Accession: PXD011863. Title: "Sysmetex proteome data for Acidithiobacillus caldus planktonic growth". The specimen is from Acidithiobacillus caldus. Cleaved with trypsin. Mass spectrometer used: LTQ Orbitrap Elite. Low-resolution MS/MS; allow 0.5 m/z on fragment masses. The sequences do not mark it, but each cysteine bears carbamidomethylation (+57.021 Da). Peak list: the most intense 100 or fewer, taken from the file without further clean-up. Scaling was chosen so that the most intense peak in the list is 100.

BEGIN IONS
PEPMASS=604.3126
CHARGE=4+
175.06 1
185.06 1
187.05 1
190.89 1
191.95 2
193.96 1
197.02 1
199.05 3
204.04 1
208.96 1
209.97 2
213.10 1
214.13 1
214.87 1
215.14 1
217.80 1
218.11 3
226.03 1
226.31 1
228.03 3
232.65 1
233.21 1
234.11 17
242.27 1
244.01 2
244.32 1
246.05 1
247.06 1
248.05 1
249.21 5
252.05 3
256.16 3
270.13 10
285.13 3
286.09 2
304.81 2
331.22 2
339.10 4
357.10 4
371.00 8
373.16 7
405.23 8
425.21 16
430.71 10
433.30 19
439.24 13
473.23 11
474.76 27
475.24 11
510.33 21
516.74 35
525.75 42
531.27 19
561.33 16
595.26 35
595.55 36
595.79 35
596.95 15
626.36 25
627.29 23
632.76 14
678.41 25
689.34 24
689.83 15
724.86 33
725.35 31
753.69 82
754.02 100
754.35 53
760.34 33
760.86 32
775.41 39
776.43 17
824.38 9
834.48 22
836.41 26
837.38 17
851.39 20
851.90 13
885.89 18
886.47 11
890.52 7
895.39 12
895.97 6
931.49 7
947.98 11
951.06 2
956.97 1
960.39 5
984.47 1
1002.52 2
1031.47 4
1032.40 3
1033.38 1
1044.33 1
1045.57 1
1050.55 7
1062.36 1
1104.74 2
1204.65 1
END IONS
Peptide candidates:
1) RIINEPTAAALAFGEDKNPGDSK (prob. 99%)
Modified residues: none; Elemental formula: C104H168N30O36; Precursor mass error: -1.0 ppm; Explained intensity: 27%; Backbone bonds with an ion: 12 of 22; Protein: Chaperone protein DnaK (dnaK, A0A1E7YMD0); Location: 167-189
Assignments: y2 (234.11); b4²⁺ (249.21); b2 (270.13); y3-H2O (331.22); y7²⁺ (373.16); y8²⁺ (430.71); y16³⁺ (531.27); b5 (626.36); y12²⁺ (632.76); y13²⁺ (689.34); y14²⁺ (724.86); y22³⁺ (753.69); y15²⁺ (760.34); b7 (824.38); y18-H2O²⁺ (885.89); b17-H2O²⁺ (890.52); b8 or y18²⁺ (895.39); b18-NH3²⁺ or b18-H2O²⁺ (947.98)